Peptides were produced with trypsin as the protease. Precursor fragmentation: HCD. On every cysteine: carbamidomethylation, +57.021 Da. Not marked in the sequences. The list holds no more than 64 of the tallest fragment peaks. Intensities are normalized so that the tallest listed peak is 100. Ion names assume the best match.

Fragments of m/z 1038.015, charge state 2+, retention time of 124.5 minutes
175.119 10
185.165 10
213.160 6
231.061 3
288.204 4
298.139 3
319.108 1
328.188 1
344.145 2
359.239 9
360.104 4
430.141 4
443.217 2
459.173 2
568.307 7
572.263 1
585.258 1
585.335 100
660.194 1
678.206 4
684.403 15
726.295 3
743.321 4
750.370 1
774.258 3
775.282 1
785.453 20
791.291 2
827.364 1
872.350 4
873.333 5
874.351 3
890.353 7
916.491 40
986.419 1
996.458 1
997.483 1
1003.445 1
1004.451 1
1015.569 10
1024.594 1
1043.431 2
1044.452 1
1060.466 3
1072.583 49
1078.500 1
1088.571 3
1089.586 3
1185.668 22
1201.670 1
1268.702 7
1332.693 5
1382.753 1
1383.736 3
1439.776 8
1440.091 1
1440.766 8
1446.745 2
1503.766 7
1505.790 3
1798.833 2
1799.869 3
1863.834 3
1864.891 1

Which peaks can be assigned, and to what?
175.12 is y1+, 288.20 is y2+, 359.24 is y3+, 585.34 is y5+, 684.40 is y6+, 785.45 is y7+, 916.49 is y8+, 1015.57 is y9+, 1072.58 is y10+, 1185.67 is y11+, 1332.69 is y12+, 1446.75 is y13+, 1503.77 is y14+, 213.16 is b2+, 328.19 is b3+, 443.22 is b4+, 572.26 is b5+, 743.32 is b7+, 890.35 is b8+, 1003.45 is b9+, 1060.47 is b10+, 568.31 is y5-NH3+, 1268.70 is y12-CH4SO+, 1382.75 is y13-CH4SO+, 1439.78 is y14-CH4SO+, 726.30 is b7-NH3+, 872.35 is b8-H2O+, 873.33 is b8-NH3+, 986.42 is b9-NH3+, 996.46 is b10-CH4SO+, 1043.43 is b10-NH3+, 185.17 is a2+, 231.06 is int. DD, 298.14 is int. PEA, 319.11 is int. GNM[Oxidation], 344.15 is int. IDD, 360.10 is int. DDE, 1004.45 is b9+ 13C

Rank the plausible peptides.
VIDDEGNM[Oxidation]LGVMTVPEALR (very strong, 99%)

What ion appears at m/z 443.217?
m/z: 443.217 | Ion: b4+ | Description: the first 4 residues (VIDD), charge 1+